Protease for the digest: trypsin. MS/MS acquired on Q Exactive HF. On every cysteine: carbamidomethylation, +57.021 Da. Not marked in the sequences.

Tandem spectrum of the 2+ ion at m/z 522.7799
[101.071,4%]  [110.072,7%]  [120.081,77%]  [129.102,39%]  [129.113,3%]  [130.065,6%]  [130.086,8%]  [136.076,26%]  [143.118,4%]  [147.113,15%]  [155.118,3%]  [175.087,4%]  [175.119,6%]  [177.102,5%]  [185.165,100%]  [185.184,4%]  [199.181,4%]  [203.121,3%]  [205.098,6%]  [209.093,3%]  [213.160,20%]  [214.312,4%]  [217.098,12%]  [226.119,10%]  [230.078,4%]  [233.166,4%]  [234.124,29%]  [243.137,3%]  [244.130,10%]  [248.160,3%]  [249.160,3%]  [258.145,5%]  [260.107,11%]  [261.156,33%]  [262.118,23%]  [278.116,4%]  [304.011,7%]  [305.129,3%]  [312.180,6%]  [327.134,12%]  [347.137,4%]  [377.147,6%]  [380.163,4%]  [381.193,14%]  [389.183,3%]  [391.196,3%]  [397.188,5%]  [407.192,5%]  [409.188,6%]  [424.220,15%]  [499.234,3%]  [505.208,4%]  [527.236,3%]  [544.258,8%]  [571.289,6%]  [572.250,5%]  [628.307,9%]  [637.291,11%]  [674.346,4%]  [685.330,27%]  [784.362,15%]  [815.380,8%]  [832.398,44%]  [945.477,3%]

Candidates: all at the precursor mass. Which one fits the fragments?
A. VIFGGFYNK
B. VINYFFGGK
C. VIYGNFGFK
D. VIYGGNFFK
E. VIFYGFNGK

It's A: VIFGGFYNK.

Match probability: 0.99
Peaks accounted for: 120.081 [imm. F]; 129.102 [y1-H2O]; 130.086 [y1-NH3]; 136.076 [imm. Y]; 147.113 [y1]; 177.102 [internal FG-CO]; 185.165 [a2]; 205.098 [internal FG]; 213.160 [b2]; 244.130 [y2-NH3]; 261.156 [y2]; 262.118 [internal FGG]; 278.116 [internal YN]; 407.192 [y3-NH3]; 409.188 [internal FGGF]; 424.220 [y3]; 571.289 [y4]; 628.307 [y5]; 685.330 [y6]; 832.398 [y7]; 945.477 [y8]